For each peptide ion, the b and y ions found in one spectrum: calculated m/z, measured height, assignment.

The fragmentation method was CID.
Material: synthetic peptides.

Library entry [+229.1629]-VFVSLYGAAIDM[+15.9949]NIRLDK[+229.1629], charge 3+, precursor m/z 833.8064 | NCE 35
329.239	40	b1
376.276	60	y1
476.307	40	b2
567.829	80	y7++
575.375	40	b3
775.492	40	b5
781.432	40	y12++
862.964	20	y13++
963.022	60	y15++
1012.556	20	y16++
1062.572	100	b17++
1086.090	80	y17++
1365.762	40	b11

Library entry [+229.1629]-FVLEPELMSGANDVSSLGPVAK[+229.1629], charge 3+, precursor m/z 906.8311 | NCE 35
376.276	7	y1
377.239	3	b1
447.313	8	y2
476.307	4	b2
543.840	3	y9++
589.391	10	b3
643.434	50	y4
658.375	3	y11++
700.456	100	y5
718.434	31	b4
813.540	12	y6
815.486	1	b5
887.982	3	y16++
900.572	1	y7
944.529	13	b6
987.604	13	y8
1001.030	58	y18++
1057.613	10	b7
1086.672	2	y9
1171.627	4	y21++
1188.654	20	b8
1275.686	5	b9
1332.707	1	b10
1403.744	5	b11
1731.882	2	b14

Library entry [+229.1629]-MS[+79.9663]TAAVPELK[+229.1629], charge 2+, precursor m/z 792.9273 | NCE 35
361.211	5	b1
376.276	8	y1
489.360	14	y2
528.209	3	b2
618.402	1	y3
629.257	2	b3
700.294	8	b4
715.455	100	y4
771.331	24	b5
814.524	19	y5
870.399	53	b6
885.561	14	y6
956.598	12	y7
1057.646	21	y8
1096.495	4	b8
1209.579	3	b9
1224.644	1	y9

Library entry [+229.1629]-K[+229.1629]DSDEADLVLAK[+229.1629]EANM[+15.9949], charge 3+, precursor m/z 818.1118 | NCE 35
280.096	4	y2
351.133	2	y3
351.731	8	b2++
452.761	23	b4++
454.739	1	y6++
480.176	2	y4
511.281	2	y7++
517.282	7	b5++
552.800	5	b6++
610.314	64	b7++
666.856	48	b8++
702.455	8	b2
716.390	100	b9++
772.932	40	b10++
789.487	1	b3
808.451	8	b11++
837.434	17	y5
904.514	2	b4
908.471	23	y6
987.080	45	b12++
1021.555	23	y7
1051.601	24	b13++
1087.120	49	b14++
1104.594	2	b6
1120.623	6	y8
1144.141	15	b15++
1219.621	3	b7
1233.707	7	y9
1332.705	2	b8
1348.734	1	y10
1431.773	4	b9
1544.857	1	b10
1548.814	2	y12
1750.873	1	y14

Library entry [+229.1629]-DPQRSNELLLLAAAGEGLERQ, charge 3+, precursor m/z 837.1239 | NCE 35
273.156	2	y4++
303.178	4	y2
345.197	25	b1
432.220	3	y3
464.246	2	b6++
528.767	11	b7++
545.304	2	y4
570.308	1	b3
585.309	20	b8++
602.326	24	y5
641.851	53	b9++
698.393	95	b10++
726.410	3	b4
731.368	9	y6
754.935	91	b11++
788.390	85	y7
790.454	100	b12++
791.944	2	y15++
813.442	1	b5
825.972	26	b13++
859.427	34	y8
861.491	41	b14++
890.002	14	b15++
930.464	40	y9
954.523	24	b16++
970.532	1	y18++
983.034	11	b17++
1001.501	42	y10
1039.576	11	b18++
1056.527	2	b7
1083.087	82	y20++
1104.097	15	b19++
1114.585	19	y11
1169.611	3	b8
1182.148	18	b20++
1227.669	7	y12
1282.695	4	b9
1340.753	2	y13
1395.779	3	b10
1453.837	3	y14
1508.863	1	b11

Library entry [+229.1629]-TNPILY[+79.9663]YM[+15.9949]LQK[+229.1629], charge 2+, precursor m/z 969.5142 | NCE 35
331.218	15	b1
376.276	55	y1
445.261	100	b2
504.334	29	y2
542.314	13	b3
585.777	1	y6++
617.418	35	y3
655.398	58	b4
747.387	5	y9++
764.454	15	y4
768.482	54	b5
804.409	5	y10++
927.517	48	y5
1011.511	30	b6
1170.547	38	y6
1174.575	21	b7
1283.631	46	y7
1321.610	19	b8
1396.715	4	y8
1434.694	21	b9
1493.768	86	y9
1562.753	28	b10
1607.811	13	y10

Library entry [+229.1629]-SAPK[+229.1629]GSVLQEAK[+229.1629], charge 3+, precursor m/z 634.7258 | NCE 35
317.202	14	b1
376.276	33	y1
388.239	18	b2
421.779	9	b4++
447.313	65	y2
450.289	7	b5++
485.292	5	b3
493.805	46	b6++
502.303	4	y7++
530.814	19	y8++
543.340	88	b7++
576.355	42	y3
599.882	100	b8++
663.911	82	b9++
704.414	44	y4
709.443	4	y9++
728.432	93	b10++
757.969	86	y10++
763.951	39	b11++
793.488	37	y11++
817.498	40	y5
842.550	2	b4
916.567	9	y6
986.604	4	b6
1003.599	2	y7
1060.620	5	y8
1085.672	4	b7
1198.756	4	b8

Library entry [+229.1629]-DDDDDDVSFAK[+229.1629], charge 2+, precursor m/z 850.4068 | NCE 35
345.197	15	b1
376.276	22	y1
447.313	18	y2
448.258	1	y6++
460.224	34	b2
575.251	64	b3
594.381	18	y3
681.413	33	y4
690.278	67	b4
780.482	94	y5
805.305	70	b5
895.509	65	y6
920.332	100	b6
1010.536	52	y7
1019.400	21	b7
1106.432	8	b8
1125.562	54	y8
1240.589	27	y9
1253.501	9	b9
1324.538	19	b10
1355.616	11	y10

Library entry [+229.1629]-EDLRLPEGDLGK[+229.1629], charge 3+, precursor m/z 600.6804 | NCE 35
331.208	1	y4++
359.213	3	b1
372.216	9	b4++
376.276	6	y1
428.758	3	b5++
433.297	10	y2
472.766	4	y7++
474.240	75	b2
529.308	3	y8++
541.806	23	b7++
546.381	37	y3
570.317	4	b8++
587.324	3	b3
627.830	41	b9++
661.408	2	y4
663.901	100	y10++
684.372	3	b10++
712.883	2	b11++
718.430	12	y5
847.472	2	y6
944.525	5	y7
1057.609	1	y8
1254.653	1	b9

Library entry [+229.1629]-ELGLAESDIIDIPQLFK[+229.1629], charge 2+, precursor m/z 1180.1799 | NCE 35
359.213	4	b1
376.276	6	y1
472.297	5	b2
523.344	10	y2
529.318	10	b3
636.428	8	y3
642.402	12	b4
713.440	11	b5
764.487	3	y4
842.482	17	b6
861.540	100	y5
929.514	5	b7
974.624	51	y6
1044.541	40	b8
1089.651	21	y7
1157.625	18	b9
1202.735	12	y8
1270.709	18	b10
1315.819	19	y9
1385.736	71	b11
1430.846	5	y10
1498.820	52	b12
1517.878	12	y11
1646.920	7	y12
1717.957	8	y13
1723.932	2	b14
1831.041	1	y14
1837.016	3	b15
1888.063	4	y15
1984.084	3	b16

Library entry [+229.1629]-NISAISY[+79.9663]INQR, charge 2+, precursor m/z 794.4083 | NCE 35
303.178	12	y2
344.213	44	b1
387.171	2	y5++
417.220	19	y3
430.687	8	y6++
457.297	48	b2
487.229	6	y7++
522.747	2	y8++
530.305	13	y4
544.329	32	b3
566.263	3	y9++
615.366	41	b4
622.805	6	y10++
728.450	65	b5
773.334	39	y5
815.482	18	b6
860.366	41	y6
973.450	45	y7
1044.487	34	y8
1058.512	11	b7
1131.519	100	y9
1171.596	18	b8
1244.604	55	y10
1285.639	15	b9
1413.698	43	b10

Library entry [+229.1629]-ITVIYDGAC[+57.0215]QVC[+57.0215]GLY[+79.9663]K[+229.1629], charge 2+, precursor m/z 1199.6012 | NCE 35
343.254	4	b1
376.276	9	y1
444.302	9	b2
543.370	21	b3
619.305	8	y2
656.454	28	b4
704.322	2	y9++
732.389	5	y3
789.411	15	y4
790.346	9	y11++
819.518	11	b5
871.878	3	y12++
934.545	100	b6
949.442	6	y5
977.954	2	y14++
991.566	7	b7
1028.478	7	y15++
1048.510	11	y6
1062.603	16	b8
1176.569	2	y7
1222.634	5	b9
1336.599	4	y8
1350.693	8	b10
1407.636	3	y9
1449.761	12	b11
1464.658	65	y10
1579.685	9	y11
1609.792	7	b12
1666.813	2	b13
1742.748	10	y12
1779.897	4	b14
1855.832	6	y13
1954.901	2	y14